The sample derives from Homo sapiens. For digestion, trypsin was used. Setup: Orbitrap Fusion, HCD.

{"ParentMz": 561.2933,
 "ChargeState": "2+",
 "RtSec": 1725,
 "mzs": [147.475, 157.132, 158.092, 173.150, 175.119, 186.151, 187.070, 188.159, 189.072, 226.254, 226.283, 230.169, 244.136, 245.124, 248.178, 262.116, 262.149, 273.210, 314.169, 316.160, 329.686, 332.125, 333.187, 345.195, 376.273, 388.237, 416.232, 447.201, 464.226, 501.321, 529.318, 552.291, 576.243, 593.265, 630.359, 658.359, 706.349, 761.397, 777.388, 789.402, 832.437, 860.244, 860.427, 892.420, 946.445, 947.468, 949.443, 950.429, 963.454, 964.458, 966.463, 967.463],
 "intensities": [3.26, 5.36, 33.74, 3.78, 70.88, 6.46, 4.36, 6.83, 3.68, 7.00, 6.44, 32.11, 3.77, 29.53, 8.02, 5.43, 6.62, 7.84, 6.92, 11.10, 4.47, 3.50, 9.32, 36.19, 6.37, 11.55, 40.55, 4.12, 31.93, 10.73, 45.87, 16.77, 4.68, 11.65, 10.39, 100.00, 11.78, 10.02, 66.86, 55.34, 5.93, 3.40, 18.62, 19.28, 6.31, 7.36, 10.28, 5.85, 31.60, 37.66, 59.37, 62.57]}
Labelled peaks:
- 175.12: y1
- 262.15: y2
- 333.19: y3
- 464.23: y4
- 593.27: y5
- 706.35: y6
- 777.39: y7
- 345.20: b1
- 416.23: b2
- 529.32: b3
- 658.36: b4
- 789.40: b5
- 860.43: b6
- 947.47: b7
- 158.09: y1-17
- 244.14: y2-18
- 245.12: y2-17
- 316.16: y3-17
- 447.20: y4-17
- 576.24: y5-17
- 388.24: a2
- 501.32: a3
- 630.36: a4
- 832.44: a6
- 552.29: parent-18^2
- 314.17: internal AIE
- 332.13: internal EMA
- 230.17: cleaved tag
Best match: (tmt)-DAIEMASR, confident
Elemental formula: C43[13C]4H81N12[15N]O16S; Theoretical neutral mass: 1120.5749 Da; Precursor mass error: -2.6 ppm; Bonds covered: 7 of 7; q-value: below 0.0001; From protein: Microtubule-actin cross-linking factor 1, isoforms 1/2/3/4/5 (MACF1, Q9UPN3); Location: 928-935; Protein's organism: Homo sapiens